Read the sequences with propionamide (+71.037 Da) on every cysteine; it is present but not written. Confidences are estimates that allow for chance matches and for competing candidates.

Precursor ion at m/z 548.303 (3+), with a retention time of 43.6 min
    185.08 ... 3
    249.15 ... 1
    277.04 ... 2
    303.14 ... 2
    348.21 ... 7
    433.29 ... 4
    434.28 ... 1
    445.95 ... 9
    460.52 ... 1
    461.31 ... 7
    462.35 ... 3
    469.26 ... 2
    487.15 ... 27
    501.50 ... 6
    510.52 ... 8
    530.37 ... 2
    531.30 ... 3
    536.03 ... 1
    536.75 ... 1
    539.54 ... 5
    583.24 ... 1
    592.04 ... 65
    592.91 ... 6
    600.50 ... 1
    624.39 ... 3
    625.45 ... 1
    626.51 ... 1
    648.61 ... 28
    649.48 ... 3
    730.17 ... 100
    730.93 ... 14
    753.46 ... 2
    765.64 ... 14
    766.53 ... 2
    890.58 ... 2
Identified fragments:
y_12^2+	730.17
y_10^2+	592.04
y_11^2+	648.61
y_12^3+	487.15
y_13^2+	765.64
y_8^2+	445.95
y_9^2+	510.52
b_4	461.31
b_3	348.21
y_9-H2O^2+	501.50
a_4	433.29
b_2	185.08
b_5	624.39
b_4 isotope	462.35
b_6	753.46
y_8	890.58
b_5 isotope	625.45
Leading candidate: IAYLYEPTHPAVLR (secure)
Mods: none
Theoretical neutral mass: 1641.8879 Da
Cleavages seen: 6 of 13
Observed mass: 1641.887 Da
Order not shown by the fragments: P7-R14

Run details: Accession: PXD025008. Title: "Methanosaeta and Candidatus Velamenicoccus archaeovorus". The sample: run type: fraction series; organism: Methanosaeta and Candidatus Velamenicoccus archaeovorus (enrichment culture); material: cells; medium: methanogenic medium with limonene as carbon source; extract: 10 000 S pellet (10kS cells); fraction: gel slice 02. Protease used: trypsin. Spectra were acquired by CID fragmentation; the instrument was LTQ Orbitrap Velos. Fragment tolerance: 0.5 m/z.